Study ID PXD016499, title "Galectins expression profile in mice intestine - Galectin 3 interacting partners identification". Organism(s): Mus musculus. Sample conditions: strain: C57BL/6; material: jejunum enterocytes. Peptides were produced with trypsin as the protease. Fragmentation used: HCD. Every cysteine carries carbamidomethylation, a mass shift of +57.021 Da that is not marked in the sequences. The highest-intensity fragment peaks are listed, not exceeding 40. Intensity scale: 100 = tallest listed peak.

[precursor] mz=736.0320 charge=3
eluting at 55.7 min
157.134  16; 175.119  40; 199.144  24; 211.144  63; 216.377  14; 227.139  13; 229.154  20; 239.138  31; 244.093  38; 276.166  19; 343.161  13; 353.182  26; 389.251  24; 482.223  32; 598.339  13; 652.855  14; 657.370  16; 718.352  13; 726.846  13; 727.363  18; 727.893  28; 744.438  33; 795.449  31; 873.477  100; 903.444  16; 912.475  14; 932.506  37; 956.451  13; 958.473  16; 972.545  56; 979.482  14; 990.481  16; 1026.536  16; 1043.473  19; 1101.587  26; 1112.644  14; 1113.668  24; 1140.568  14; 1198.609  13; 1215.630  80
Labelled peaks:
y1	175.119
a2	199.144
y9	1043.473
b10	1026.536
y18(2+)	990.481
y18-CH4SO(2+)	958.473
y9-CH4SO	979.482
b2	227.139
y8	956.451
Potential peptides:
1. (+26.02)-ISGASEKDIVHSGLAYTM(+15.99)ER 0.35
Precursor neutral mass: 2205.074 Da